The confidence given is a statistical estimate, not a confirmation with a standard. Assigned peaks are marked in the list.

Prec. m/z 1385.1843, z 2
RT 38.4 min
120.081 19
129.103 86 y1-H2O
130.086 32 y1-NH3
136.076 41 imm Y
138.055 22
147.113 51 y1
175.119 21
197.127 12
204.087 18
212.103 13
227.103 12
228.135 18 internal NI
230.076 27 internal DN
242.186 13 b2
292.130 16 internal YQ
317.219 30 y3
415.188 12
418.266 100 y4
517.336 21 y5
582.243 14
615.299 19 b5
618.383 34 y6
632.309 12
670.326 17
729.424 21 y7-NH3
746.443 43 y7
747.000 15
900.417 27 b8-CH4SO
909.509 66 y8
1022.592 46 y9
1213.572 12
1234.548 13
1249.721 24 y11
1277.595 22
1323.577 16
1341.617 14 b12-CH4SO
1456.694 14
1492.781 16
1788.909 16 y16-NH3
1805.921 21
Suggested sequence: LKEEDMAM(ox)NAQQDNILYQTVTGLK
Estimated probability: 50%
Alternatives: LKEEDM(ox)AMNAQQDNILYQTVTGLK (prob. 45%)
Protein's organism: Homo sapiens | Observed mass: 2768.354 Da

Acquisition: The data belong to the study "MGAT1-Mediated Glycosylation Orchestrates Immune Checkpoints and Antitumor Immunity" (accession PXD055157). organism=Homo sapiens. The digesting enzyme was trypsin. Spectra were acquired by HCD fragmentation; the instrument was Q Exactive Plus.